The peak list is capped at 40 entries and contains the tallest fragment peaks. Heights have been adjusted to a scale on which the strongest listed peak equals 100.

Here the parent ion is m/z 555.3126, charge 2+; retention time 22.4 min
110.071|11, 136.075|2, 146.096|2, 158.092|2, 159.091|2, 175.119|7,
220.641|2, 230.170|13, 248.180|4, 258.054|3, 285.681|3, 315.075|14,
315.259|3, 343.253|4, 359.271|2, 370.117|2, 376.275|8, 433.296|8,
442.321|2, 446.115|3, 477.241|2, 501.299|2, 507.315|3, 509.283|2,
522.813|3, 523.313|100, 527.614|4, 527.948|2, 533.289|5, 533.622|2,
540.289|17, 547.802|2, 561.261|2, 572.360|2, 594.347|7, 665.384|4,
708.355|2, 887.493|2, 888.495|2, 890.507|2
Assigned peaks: [(175.119, "y1 +R"), (343.253, "b1 +(tmt)-L"), (442.321, "b2 +V"), (158.092, "y1-NH3"), (315.259, "a1"), (523.313, "precursor-CH4SO 2+"), (230.170, "cleaved tag")]
Best hit: (tmt)-LVTM(ox)TGSR
Est. probability: 90%
Alternatives: none
Mass error: -0.6 ppm
Share of listed intensity explained: 50%
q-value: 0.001
From protein: ABC transporter substrate-binding protein (DQK91_19555, A0A6P1ZEQ2)
Position in protein: 264-271

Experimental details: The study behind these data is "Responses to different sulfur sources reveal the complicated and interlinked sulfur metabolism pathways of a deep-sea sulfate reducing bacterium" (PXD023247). Derived from Oceanidesulfovibrio marinus. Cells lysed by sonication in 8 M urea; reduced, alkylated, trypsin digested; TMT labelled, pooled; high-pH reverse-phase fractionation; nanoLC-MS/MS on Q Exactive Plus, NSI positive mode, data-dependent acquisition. Cleaved with trypsin. MS2 spectra: HCD, acquired on Q Exactive Plus.